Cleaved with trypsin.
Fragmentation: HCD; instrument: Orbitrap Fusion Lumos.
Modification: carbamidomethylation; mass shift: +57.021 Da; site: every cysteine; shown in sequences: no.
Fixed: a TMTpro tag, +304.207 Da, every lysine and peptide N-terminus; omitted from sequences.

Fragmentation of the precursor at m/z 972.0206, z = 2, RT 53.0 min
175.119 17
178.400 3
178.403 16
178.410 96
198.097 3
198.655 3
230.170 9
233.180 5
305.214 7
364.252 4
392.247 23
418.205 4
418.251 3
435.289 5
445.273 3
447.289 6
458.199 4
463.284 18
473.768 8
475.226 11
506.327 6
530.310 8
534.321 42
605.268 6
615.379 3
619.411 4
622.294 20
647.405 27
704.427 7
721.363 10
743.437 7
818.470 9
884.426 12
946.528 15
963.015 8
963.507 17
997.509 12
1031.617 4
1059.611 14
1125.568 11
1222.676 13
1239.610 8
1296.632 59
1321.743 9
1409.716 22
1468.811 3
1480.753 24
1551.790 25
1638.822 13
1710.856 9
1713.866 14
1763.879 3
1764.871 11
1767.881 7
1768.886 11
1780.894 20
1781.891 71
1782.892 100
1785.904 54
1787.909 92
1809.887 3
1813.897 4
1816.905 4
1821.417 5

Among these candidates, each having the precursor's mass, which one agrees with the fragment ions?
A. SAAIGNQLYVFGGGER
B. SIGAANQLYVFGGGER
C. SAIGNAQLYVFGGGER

Answer: A

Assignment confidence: 0.99
Labelled peaks: 175.119 = y1 +R; 418.205 = y4 +GGE; 475.226 = y5 +G; 622.294 = y6 +F; 721.363 = y7 +V; 884.426 = y8 +Y; 997.509 = y9 +L; 1125.568 = y10 +Q; 1239.610 = y11 +N; 1296.632 = y12 +G; 1409.716 = y13 +I; 1480.753 = y14 +A; 1551.790 = y15 +A; 392.247 = b1 +S; 463.284 = b2 +A; 534.321 = b3 +A; 647.405 = b4 +I; 704.427 = b5 +G; 818.470 = b6 +N; 946.528 = b7 +Q; 1059.611 = b8 +L; 1222.676 = b9 +Y; 1321.743 = b10 +V; 1468.811 = b11 +F; 458.199 = y5-NH3; 605.268 = y6-NH3; 445.273 = b2-H2O; 364.252 = a1; 435.289 = a2; 506.327 = a3; 619.411 = a4; 1031.617 = a8; 963.015 = precursor-H2O 2+; 963.507 = precursor-NH3 2+; 305.214 = intact tag